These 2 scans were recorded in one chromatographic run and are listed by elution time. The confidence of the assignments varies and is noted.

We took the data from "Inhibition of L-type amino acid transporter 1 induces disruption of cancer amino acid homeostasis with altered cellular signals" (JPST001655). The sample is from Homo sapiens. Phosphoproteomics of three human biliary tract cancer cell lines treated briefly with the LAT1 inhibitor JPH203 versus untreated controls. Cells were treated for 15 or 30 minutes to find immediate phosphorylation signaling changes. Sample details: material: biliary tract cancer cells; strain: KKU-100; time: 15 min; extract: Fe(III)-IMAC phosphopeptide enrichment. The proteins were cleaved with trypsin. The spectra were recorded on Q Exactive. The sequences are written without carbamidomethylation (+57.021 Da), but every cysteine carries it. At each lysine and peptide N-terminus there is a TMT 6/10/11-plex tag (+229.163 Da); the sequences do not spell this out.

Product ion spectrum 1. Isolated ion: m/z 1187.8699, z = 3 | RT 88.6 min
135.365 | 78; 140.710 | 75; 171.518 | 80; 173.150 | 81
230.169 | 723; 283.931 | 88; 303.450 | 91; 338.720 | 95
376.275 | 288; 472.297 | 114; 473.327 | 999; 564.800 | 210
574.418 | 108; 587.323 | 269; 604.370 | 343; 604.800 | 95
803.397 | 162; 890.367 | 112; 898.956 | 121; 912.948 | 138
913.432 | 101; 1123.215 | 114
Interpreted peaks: nothing assigned
Potential peptides: no peptide assigned

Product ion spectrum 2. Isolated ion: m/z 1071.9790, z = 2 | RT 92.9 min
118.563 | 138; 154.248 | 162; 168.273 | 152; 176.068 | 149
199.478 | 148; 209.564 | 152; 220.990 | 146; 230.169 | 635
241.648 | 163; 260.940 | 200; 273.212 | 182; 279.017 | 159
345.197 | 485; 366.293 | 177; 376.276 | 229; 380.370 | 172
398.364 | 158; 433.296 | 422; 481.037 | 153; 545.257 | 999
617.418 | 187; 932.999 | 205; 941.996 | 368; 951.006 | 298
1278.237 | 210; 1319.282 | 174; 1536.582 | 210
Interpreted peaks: 230.17: whole tag, 345.20: b1, 376.28: y1, 433.30: y2, 545.26: b3-H3PO4, 617.42: y4
Potential peptides: {"DMS(ph)PLS(ph)ETEM(ox)ALGK": "highly likely"}
Protein's organism: Homo sapiens